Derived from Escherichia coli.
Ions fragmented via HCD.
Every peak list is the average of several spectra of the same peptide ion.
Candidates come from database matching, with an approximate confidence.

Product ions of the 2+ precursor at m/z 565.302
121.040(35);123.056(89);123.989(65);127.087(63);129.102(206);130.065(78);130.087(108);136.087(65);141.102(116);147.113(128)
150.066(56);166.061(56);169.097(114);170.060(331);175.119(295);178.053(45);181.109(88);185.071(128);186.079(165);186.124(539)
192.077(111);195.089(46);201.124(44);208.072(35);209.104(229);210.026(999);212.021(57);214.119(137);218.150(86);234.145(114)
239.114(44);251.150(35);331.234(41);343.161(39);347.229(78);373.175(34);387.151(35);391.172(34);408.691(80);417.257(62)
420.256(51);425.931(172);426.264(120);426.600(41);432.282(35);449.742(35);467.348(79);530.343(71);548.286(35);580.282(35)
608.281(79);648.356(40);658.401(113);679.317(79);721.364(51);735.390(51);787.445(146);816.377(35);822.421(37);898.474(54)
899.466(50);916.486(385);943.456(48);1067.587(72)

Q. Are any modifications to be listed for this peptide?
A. Negative.

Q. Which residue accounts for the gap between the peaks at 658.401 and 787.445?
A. A gap of 129.044 fits glutamate (E), residue mass 129.043.

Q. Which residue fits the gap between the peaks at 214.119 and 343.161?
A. A gap of 129.042 fits glutamate (E), residue mass 129.043.

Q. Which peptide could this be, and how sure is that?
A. NVEEQLNKR
How sure: 0.99

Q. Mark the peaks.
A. 175.119 (y1+); 417.257 (y3+); 530.343 (y4+); 658.401 (y5+); 787.445 (y6+); 916.486 (y7+); 214.119 (b2+); 343.161 (b3+); 898.474 (y7-H2O+); 899.466 (y7-NH3+); 449.742 (y7-H2O++); 186.124 (a2+); 387.151 (internal EEQ)